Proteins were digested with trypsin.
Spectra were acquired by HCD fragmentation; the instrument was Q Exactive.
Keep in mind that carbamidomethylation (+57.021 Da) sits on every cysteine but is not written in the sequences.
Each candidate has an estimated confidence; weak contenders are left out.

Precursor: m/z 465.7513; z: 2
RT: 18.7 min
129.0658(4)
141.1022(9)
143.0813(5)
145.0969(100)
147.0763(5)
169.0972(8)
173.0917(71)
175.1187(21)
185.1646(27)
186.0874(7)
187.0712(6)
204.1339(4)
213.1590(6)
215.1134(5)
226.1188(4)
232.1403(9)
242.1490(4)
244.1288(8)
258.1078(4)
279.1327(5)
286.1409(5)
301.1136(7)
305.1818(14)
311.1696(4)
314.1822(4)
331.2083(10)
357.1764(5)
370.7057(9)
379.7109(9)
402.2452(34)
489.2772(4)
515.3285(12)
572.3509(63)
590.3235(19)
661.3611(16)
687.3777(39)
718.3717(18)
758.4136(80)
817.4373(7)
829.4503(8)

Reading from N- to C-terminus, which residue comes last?
R = arginine.

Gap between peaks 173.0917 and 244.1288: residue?
Subtraction gives 71.0371, which matches the residue mass of alanine (A) (71.0371).

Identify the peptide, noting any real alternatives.
TAADGLAVGR [90%]

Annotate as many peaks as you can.
143.0813 → int. AA
145.0969 → a(2)
173.0917 → b(2)
175.1187 → y(1)
187.0712 → int. AD
215.1134 → y(2)-NH3
226.1188 → b(3)-H2O
232.1403 → y(2)
242.1490 → int. GLA
244.1288 → b(3)
258.1078 → int. AAD
286.1409 → int. DGL
314.1822 → y(3)-NH3
331.2083 → y(3)
357.1764 → int. ADGL
370.7057 → y(8)-H2O^2
379.7109 → y(8)^2
402.2452 → y(4)
515.3285 → y(5)
572.3509 → y(6)
687.3777 → y(7)
758.4136 → y(8)
829.4503 → y(9)

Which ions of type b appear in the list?
b2 and b3.